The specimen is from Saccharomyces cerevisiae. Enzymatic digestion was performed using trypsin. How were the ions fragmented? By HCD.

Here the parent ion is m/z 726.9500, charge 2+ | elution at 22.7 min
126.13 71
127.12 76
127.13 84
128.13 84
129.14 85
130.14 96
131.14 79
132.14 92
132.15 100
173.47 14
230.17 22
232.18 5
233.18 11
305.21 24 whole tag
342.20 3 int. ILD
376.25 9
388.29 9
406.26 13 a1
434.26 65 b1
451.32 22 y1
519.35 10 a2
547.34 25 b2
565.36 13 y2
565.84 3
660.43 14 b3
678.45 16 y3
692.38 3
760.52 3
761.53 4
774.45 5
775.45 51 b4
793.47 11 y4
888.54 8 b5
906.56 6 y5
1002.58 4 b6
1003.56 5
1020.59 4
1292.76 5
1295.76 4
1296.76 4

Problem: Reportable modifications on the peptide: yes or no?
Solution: Yes, the following: an iTRAQ 8-plex tag on the N-terminus and an iTRAQ 8-plex tag on K7.

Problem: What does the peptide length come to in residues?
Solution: The peptide has 7 residues.

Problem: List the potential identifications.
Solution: [iTRAQ8plex]-EILDLNK[iTRAQ8plex]
Match confidence: very strong

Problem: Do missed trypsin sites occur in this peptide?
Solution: No missed sites.

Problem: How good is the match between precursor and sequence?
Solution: +3.1 ppm, based on a calculated m/z of 726.9477.

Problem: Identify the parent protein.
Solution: Acetyl-CoA carboxylase (ACC1, Q00955), residues 1244 to 1250.

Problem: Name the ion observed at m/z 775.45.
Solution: The peak at m/z 775.45 is assigned to b4, which represents the first 4 residues (EILD), charge 1+.